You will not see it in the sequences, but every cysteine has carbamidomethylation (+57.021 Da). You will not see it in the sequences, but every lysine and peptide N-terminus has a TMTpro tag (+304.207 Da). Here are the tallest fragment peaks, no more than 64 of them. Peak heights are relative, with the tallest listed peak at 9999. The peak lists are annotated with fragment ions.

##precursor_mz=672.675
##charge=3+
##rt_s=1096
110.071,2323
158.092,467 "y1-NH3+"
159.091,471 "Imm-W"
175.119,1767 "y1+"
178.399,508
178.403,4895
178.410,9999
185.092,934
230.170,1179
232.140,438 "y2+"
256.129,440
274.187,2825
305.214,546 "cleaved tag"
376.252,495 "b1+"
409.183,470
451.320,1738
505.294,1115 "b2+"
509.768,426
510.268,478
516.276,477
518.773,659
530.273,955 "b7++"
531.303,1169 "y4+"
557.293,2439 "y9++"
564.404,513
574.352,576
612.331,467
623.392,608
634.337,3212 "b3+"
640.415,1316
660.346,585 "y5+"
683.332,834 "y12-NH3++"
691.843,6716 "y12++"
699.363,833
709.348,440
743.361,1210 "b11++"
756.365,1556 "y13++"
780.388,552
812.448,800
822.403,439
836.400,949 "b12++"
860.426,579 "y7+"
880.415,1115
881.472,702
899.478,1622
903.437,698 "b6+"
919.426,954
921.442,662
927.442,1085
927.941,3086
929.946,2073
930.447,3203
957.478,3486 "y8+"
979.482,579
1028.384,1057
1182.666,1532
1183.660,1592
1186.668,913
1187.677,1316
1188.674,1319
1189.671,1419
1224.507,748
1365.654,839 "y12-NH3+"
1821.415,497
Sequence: AEEPGDRPAEEWLGR - near certain
Modifications: only the fixed ones; Molecular formula: C81[13C]7H135N23[15N]2O29; Explained intensity: 34%; Backbone bonds with an ion: 11 of 14; Taxon: Homo sapiens; Stretches of unproven order: P4-D6, A9-E10

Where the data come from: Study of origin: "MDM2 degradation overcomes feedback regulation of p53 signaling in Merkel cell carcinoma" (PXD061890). Sample from Homo sapiens. The protein sample was treated with trypsin for digestion. For these measurements the instrument was Orbitrap Fusion Lumos and fragmentation was done by HCD.